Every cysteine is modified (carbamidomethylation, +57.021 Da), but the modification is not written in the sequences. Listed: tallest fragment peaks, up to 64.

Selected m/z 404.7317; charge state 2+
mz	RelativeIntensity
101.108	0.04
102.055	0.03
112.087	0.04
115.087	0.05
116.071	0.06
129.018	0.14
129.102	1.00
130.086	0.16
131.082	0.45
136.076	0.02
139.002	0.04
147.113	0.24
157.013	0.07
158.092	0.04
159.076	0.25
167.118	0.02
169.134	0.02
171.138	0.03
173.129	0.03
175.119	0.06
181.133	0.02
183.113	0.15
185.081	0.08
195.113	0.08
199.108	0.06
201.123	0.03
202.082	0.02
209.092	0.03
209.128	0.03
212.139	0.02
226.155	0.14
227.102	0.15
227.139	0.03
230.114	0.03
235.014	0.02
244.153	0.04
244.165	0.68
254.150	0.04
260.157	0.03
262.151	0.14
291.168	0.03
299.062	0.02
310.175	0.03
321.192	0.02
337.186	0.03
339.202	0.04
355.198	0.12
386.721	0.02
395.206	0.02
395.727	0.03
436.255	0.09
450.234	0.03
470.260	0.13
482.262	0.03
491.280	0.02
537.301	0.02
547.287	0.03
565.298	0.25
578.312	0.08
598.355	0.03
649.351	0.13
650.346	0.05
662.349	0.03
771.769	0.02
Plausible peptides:
1. [Gln->pyro-Glu]-QVKPEPK, 0.98
Modifications: cyclisation to pyroglutamate on the N-terminus
Bond coverage: 5 of 6
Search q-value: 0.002
Order taken from the database: Q1-V2
Peak annotations: y1-H2O 129.102 | y2 244.165 | b5 565.298 | y1 147.113 | y1-NH3 130.086 | a2 183.113 | y2-H2O 226.155 | y4 470.260 | y3-H2O 355.198 | b4 436.255 | imm(K) 101.108 | b3 339.202 | imm(E) 102.055 | y2-NH3 227.139 | y5 598.355 | y5-NH3++ 291.168 | b5-H2O 547.287 | b6 662.349 | prec-H2O++ 395.727 | a5 537.301 | b3-H2O 321.192

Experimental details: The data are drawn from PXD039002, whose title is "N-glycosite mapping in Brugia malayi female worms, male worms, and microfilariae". Organism of origin: Brugia malayi. Conditions of this sample: material: whole worms; time: adult male; treatment: PNGase F deglycosylation in 18O water; extract: total tryptic peptides (no enrichment). The protease here was trypsin. MS instrument: Q Exactive.